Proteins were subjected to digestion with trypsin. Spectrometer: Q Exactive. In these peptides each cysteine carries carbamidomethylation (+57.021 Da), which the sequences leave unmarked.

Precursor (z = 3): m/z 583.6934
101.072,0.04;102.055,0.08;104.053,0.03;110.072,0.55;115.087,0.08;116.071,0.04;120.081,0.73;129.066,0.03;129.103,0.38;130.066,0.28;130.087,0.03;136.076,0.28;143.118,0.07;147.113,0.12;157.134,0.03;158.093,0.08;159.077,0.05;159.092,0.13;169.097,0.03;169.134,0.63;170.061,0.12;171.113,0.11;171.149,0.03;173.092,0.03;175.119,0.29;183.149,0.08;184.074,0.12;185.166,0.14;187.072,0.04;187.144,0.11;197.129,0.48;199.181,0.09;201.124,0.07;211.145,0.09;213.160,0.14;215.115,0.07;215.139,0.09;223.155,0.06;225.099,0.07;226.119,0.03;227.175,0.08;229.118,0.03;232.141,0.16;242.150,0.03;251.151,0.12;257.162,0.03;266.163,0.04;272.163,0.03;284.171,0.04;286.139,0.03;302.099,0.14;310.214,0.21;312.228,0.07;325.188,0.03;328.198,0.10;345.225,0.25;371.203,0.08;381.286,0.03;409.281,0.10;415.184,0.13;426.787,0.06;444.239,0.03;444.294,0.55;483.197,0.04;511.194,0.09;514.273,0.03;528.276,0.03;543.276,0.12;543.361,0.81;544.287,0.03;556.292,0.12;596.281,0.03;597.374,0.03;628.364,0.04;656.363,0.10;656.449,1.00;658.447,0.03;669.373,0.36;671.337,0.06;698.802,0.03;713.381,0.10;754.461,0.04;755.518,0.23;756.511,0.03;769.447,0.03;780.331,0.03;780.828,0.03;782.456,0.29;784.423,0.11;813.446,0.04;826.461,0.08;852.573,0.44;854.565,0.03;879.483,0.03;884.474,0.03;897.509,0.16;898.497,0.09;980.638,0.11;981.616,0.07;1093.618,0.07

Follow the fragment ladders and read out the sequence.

Precursor neutral mass is 1748.058 Da (m/z 583.6934, charge state 3+).

From the C-terminus, the y series, with water plus one proton (19.018) as its origin:
y1 175.119: +156.101 = R
y2 232.141: +57.022 = G
y3 345.225: +113.084 = L/I
y4 444.294: +99.069 = V
y5 543.361: +99.067 = V
y6 656.449: +113.088 = L/I
y7 755.518: +99.069 = V
y8 852.573: +97.055 = P
y? 980.638: +128.065 = possibly Q, or A + G
Step from the last y ion to MH+: 768.43 = an unresolved gap

b ions: N-terminus first, starting mass one proton (1.007):
b? 543.276: +542.269 = an unresolved gap
b? 656.363: +113.087 = L/I
b? 769.447: +113.084 = L/I
b? 826.461: +57.014 = G
b? 897.509: +71.048 = A
b? 1093.618: +196.109 = possibly P + V

Partial sequence: [gap 542.269]LLGAPVLVVLGR. I and L are not distinguished.

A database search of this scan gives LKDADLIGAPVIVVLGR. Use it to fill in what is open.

The gap of 542.269 is LKDAD, calculated 542.270.
Total: 1748.056 Da calculated, 1748.058 Da from the precursor.

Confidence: 0.99
Peaks accounted for: 158.093 -> y1-NH3+, 175.119 -> y1+, 215.115 -> y2-NH3+, 226.119 -> GAP internal, 232.141 -> y2+, 242.150 -> IGA internal, 302.099 -> DAD internal, 310.214 -> PVI internal, 312.228 -> VIV internal, 325.188 -> GAPV internal, 328.198 -> y3-NH3+, 345.225 -> y3+, 409.281 -> PVIV internal, 415.184 -> DADL internal, 426.787 -> y8++, 444.294 -> y4+, 543.276 -> b5+, 543.361 -> y5+, 628.364 -> a6+, 656.363 -> b6+, 656.449 -> y6+, 755.518 -> y7+, 769.447 -> b7+, 826.461 -> b8+, 852.573 -> y8+, 879.483 -> b9-H2O+, 897.509 -> b9+, 980.638 -> y10+, 1093.618 -> b11+